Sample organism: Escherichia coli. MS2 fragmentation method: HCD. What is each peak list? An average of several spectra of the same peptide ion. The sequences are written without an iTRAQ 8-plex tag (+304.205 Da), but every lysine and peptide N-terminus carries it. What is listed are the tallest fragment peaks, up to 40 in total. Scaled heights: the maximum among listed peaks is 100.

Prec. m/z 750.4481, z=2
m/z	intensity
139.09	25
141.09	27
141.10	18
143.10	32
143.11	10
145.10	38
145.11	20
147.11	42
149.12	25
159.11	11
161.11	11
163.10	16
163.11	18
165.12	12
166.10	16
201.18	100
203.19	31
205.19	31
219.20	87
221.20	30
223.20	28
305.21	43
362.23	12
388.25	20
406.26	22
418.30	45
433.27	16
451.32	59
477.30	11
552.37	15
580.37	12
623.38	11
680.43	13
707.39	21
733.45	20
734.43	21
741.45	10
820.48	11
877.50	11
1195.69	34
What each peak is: y1 451.32, tag ion 305.21, b1 406.26, b4 707.39, y5-18(2+) 388.25, y2 552.37, y4 680.43, b2 477.30, b5 820.48, b6 877.50, precursor-18(2+) 741.45
Possible peptides:
#1 TATELGATK: confident
Elemental formula: C51[13C]14H114N16[15N]2O21; Theoretical neutral mass: 1498.8816 Da; Backbone bonds with an ion: 7 of 8; Source protein: tRNA-cytidine(32) 2-sulfurtransferase (ttcA, P76055); Protein positions: 136-144; Taxon: Escherichia coli; Order not shown by the fragments: T3-E4